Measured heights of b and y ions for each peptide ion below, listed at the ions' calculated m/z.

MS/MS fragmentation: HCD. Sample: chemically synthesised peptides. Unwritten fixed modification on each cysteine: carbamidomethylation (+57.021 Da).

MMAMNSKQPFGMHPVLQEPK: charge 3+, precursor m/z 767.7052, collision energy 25
1491.636: 222 = b13,
1379.714: 985 = y12,
1354.578: 1063 = b12,
1223.537: 184 = b11,
1135.593: 435 = y10,
1085.534: 874 = y19 2+,
1078.571: 306 = y9,
1029.475: 3494 = b18 2+,
1020.014: 4148 = y18 2+,
984.495: 1587 = y17 2+,
964.954: 759 = b17 2+,
947.531: 1083 = y8,
922.394: 1421 = b8,
918.975: 2783 = y16 2+,
900.924: 226 = b16 2+,
861.953: 2008 = y15 2+,
844.382: 235 = b15 2+,
818.437: 1475 = y14 2+,
810.472: 10000 = y7,
794.336: 522 = b7,
754.390: 1116 = y13 2+,
746.322: 4214 = b13 2+,
713.419: 550 = y6,
690.361: 2900 = y12 2+,
666.241: 292 = b6,
641.834: 264 = y11 2+,
614.351: 732 = y5,
612.272: 328 = b11 2+,
579.209: 454 = b5,
568.300: 847 = y10 2+,
539.789: 217 = y9 2+,
501.267: 392 = y4,
474.269: 1453 = y8 2+,
465.166: 520 = b4,
405.740: 1261 = y7 2+,
373.208: 331 = y3,
334.125: 4800 = b3,
263.088: 2384 = b2,
244.166: 6846 = y2,
147.113: 500 = y1

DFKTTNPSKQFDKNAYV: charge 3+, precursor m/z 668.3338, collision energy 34
1296.658: 286 = y11,
1147.574: 528 = b10,
1112.573: 670 = y9,
1019.516: 1113 = b9,
984.479: 903 = y8,
891.421: 1118 = b8,
870.949: 754 = y15 2+,
861.926: 1004 = b15 2+,
856.420: 1891 = y7,
826.407: 528 = b14 2+,
806.902: 1095 = y14 2+,
804.389: 1100 = b7,
769.386: 1210 = b13 2+,
756.378: 491 = y13 2+,
709.352: 1625 = y6,
707.336: 5811 = b6,
705.854: 1406 = y12 2+,
705.338: 1766 = b12 2+,
648.833: 1564 = y11 2+,
647.825: 860 = b11 2+,
594.325: 2024 = y5,
593.293: 2020 = b5,
574.291: 1700 = b10 2+,
556.790: 747 = y9 2+,
510.261: 579 = b9 2+,
492.743: 339 = y8 2+,
492.245: 3608 = b4,
466.230: 208 = y4,
402.698: 518 = b7 2+,
391.198: 2316 = b3,
355.179: 264 = y6 2+,
354.172: 943 = b6 2+,
352.187: 220 = y3,
281.150: 10000 = y2,
263.103: 2532 = b2,
118.086: 4709 = y1

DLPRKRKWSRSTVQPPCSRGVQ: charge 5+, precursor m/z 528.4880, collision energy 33
900.436: 86 = y8,
869.995: 43 = b14 2+,
805.966: 63 = b13 2+,
803.383: 821 = y7,
727.388: 70 = b18 3+,
706.330: 899 = y6,
698.378: 48 = b17 3+,
658.325: 47 = y12 2+,
645.034: 43 = b16 3+,
612.683: 222 = b15 3+,
584.341: 114 = b9 2+,
582.290: 46 = y15 3+,
580.332: 10000 = b14 3+,
546.299: 1205 = y5,
537.646: 2656 = b13 3+,
520.263: 68 = y14 3+,
504.623: 589 = b12 3+,
459.267: 135 = y4,
450.721: 1143 = y8 2+,
402.195: 307 = y7 2+,
383.738: 98 = b6 2+,
303.166: 32 = y3,
246.145: 56 = y2,
229.118: 97 = b2,
147.076: 1615 = y1